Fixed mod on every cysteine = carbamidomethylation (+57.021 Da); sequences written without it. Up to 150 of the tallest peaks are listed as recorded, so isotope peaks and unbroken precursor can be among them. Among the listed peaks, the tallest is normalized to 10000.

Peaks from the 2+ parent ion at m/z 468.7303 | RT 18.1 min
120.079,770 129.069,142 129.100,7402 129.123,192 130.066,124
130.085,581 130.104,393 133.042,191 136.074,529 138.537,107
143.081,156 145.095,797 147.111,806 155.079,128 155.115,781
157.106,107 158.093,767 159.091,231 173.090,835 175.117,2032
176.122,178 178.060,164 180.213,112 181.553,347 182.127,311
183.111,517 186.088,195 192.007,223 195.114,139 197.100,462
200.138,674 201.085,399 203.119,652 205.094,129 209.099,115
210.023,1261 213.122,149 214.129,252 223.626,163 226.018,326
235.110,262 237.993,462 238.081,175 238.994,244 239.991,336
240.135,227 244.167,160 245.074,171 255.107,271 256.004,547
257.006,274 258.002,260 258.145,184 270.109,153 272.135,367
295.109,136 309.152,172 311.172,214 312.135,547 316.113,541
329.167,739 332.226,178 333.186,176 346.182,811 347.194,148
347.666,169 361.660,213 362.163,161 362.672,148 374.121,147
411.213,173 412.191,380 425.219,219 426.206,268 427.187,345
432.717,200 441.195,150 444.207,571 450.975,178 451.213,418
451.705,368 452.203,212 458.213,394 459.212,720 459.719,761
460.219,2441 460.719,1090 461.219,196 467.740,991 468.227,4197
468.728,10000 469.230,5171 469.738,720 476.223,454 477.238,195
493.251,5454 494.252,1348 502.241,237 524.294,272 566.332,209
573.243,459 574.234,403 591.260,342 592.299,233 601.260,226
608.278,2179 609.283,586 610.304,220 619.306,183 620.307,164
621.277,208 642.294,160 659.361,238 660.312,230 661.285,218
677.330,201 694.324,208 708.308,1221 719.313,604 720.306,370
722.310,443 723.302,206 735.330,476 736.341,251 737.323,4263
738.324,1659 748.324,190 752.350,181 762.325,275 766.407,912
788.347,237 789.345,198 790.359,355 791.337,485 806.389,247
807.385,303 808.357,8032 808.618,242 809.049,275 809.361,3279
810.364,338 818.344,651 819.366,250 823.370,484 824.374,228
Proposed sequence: KAEDFGNR (confidence 99%)
Monoisotopic mass: 935.4461 Da | Precursor mass error: -0.0 ppm | Intensity explained: 56% | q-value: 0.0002 | From protein: Endoplasmic reticulum mannosyl-oligosaccharide 1,2-alpha-mannosidase (MAN1B1, Q9UKM7) | Position in protein: 354-361 | Species: Homo sapiens | Neutral mass: 935.446 Da | Order not shown by the fragments: G6-N7
Fragment ions: 120.079: immonium F, 157.106: y1-H2O, 158.093: y1-NH3, 173.090: internal AE-CO, 175.117: y1, 176.122: y1 isotope, 182.127: b2-H2O, 183.111: b2-NH3, 200.138: b2, 201.085: internal AE, 245.074: internal ED, 272.135: y2-NH3, 311.172: b3-H2O, 316.113: internal AED, 346.182: y3, 427.187: b4-NH3, 444.207: b4, 459.719: p-H2O++, 460.219: p-NH3++, 460.719: p-NH3++ isotope, 461.219: p-NH3++ 2nd isotope, 468.728: p++, 469.230: p++ isotope, 476.223: y4-NH3, 493.251: y4, 494.252: y4 isotope, 608.278: y5, 609.283: y5 isotope, 719.313: y6-H2O, 737.323: y6, 738.324: y6 isotope, 791.337: y7-NH3, 808.357: y7, 809.361: y7 isotope, 810.364: y7 2nd isotope

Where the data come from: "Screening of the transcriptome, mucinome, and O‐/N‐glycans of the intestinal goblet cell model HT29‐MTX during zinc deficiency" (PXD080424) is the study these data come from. Taxonomy: Homo sapiens. The enzyme used for digestion was trypsin. Fragmentation: HCD; instrument: Orbitrap Eclipse.